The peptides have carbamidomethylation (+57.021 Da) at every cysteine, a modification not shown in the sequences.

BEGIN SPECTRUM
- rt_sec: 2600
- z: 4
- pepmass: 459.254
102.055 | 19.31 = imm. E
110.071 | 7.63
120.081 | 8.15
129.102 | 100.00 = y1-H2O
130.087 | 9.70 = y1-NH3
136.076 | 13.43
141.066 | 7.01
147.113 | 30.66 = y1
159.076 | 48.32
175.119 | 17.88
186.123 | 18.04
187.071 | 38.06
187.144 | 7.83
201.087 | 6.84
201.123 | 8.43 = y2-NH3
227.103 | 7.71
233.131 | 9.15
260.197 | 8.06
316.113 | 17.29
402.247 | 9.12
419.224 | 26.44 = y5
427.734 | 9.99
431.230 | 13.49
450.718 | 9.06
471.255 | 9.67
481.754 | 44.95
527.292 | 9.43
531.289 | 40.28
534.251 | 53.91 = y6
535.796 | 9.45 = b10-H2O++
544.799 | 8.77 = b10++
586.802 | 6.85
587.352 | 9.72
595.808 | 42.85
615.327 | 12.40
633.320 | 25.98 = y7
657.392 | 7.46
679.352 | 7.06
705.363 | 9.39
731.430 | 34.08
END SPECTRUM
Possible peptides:
#1 KVSISKENTTIVDGSGAK, very likely
PTMs: none
Calculated mass: 1832.9844 Da
Backbone bonds with an ion: 5 of 17
Measured neutral mass: 1832.987 Da

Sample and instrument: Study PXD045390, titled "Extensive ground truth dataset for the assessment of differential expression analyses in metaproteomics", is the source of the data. The protease here was trypsin. The fragmentation method was HCD, and the measurements were made on Orbitrap Exploris 480.